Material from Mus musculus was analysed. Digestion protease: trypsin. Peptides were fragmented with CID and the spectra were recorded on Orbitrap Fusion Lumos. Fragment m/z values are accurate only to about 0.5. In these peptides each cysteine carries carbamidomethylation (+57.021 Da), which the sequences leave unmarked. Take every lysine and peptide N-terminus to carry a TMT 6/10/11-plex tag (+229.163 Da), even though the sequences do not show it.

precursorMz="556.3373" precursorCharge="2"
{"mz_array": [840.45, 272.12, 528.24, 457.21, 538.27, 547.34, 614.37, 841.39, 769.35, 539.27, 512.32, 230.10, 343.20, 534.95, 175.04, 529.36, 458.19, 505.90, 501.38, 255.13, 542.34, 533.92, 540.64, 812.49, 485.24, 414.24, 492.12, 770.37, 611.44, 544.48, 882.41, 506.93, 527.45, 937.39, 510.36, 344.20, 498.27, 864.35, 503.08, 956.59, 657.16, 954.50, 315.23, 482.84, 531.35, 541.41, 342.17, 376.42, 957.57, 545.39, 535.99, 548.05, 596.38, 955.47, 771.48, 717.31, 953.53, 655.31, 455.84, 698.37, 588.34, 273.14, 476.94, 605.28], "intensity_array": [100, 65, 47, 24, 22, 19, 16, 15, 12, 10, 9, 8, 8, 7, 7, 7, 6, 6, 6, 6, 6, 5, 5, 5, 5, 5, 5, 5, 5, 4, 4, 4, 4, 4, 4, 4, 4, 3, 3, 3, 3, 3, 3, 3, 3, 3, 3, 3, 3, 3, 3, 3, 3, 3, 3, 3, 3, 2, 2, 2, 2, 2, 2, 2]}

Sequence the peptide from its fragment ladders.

Neutral mass 1110.660 Da (precursor m/z 556.3373, 2+).

The y-ion series, read from the C-terminus, with a start of 19.018 (water plus a proton):
y1 175.04: +156.02 = R
y2 272.12: +97.08 = P
y4 498.27: +226.15 = a mass that would fit E + P, or L/I + L/I
y6 698.37: +200.10 = a mass that would fit A + E, or L/I + S, or T + V
y7 769.35: +70.98 = A
From the final y ion to the full peptide (MH+): 342.32 = L/I with the terminal +229.16

b series | from N-terminus | start H+ (1.007):
b1 343.20: +342.19 = L/I with the terminal +229.16
b2 414.24: +71.04 = A
b3 501.38: +87.14 = S
b4 614.37: +112.99 = L/I
b6 840.45: +226.08 = a mass that would fit E + P, or L/I + L/I
From the last b ion to the whole peptide (MH+ - H2O): 253.21 = a mass that would fit P + R

That gives LASL(226.08 Da)PR; these steps do not settle the rest. Any L could be I.

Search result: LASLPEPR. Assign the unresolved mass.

- PE: calculated 226.095, observed 226.08
The peptide's calculated mass is 1110.660 Da.

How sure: almost certain, 99%
Identified fragments: {"175.04": "y1+", "272.12": "y2+", "498.27": "y4+", "698.37": "y6+", "769.35": "y7+", "343.20": "b1+", "414.24": "b2+", "501.38": "b3+", "614.37": "b4+", "840.45": "b6+", "255.13": "y2-NH3+", "596.38": "b4-H2O+", "315.23": "a1+", "812.49": "a6+", "547.34": "parent-H2O++", "770.37": "y7+ isotope", "841.39": "b6+ isotope"}